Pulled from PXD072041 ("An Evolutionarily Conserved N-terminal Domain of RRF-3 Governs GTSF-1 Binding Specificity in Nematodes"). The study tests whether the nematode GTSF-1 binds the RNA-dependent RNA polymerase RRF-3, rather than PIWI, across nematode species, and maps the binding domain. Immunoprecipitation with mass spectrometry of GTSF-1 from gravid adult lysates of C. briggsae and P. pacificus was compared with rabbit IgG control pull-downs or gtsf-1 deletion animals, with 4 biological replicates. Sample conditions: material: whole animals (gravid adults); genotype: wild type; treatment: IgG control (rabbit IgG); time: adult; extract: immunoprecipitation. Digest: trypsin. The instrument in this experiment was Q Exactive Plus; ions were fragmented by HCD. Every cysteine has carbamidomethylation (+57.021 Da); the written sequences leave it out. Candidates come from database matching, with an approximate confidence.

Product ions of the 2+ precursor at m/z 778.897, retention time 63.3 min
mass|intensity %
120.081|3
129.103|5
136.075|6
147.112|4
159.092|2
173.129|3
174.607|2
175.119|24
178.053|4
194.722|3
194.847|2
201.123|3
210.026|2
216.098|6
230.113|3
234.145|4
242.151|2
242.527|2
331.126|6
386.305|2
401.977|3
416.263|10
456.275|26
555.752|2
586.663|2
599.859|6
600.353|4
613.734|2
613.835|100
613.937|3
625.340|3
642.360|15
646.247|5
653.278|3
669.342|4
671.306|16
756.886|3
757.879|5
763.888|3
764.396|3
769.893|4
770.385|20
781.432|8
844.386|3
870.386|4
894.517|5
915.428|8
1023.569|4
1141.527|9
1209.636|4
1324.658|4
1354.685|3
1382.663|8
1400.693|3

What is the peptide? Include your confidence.
* SQDWEIRPEQIR (very strong)

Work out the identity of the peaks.
613.835	y9^2+
456.275	y7^2+
175.119	y1
770.385	precursor-NH3^2+
642.360	y5
416.263	y3
1141.527	b9
781.432	y6-NH3
1382.663	b11
915.428	b7
331.126	b3
216.098	b2
646.247	b5
894.517	y7-NH3
1324.658	y10-NH3
769.893	precursor-H2O^2+
1209.636	y9-NH3
1023.569	y8-NH3
1354.685	a11
159.092	immonium W
242.151	int QI

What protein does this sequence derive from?
Uncharacterized protein (WBGene00094952, A0A2A6BJL2, Pristionchus pacificus), residues 166 to 177 (not unique: other genes encoding it, 1).